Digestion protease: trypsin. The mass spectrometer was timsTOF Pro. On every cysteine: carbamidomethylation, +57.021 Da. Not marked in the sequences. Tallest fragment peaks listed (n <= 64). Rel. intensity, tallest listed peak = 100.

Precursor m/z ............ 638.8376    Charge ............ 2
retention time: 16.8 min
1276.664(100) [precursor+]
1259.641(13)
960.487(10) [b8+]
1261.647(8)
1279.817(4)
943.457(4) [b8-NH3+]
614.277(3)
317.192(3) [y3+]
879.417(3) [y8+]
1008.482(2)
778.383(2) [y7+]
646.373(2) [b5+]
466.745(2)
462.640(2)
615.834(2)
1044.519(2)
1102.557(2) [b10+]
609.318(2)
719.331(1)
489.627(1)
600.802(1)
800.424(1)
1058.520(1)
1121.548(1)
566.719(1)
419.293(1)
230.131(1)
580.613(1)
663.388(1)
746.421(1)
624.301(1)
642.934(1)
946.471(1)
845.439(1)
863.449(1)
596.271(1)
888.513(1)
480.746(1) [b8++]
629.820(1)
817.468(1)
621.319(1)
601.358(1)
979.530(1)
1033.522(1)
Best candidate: RIQTFQADAAR (probable)
Modified residues: none; Monoisotopic mass: 1275.6684 Da; Mass error: -6.1 ppm; Explained intensity: 64%; Backbone bonds with an ion: 5 of 10; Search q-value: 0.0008; Precursor neutral mass: 1275.661 Da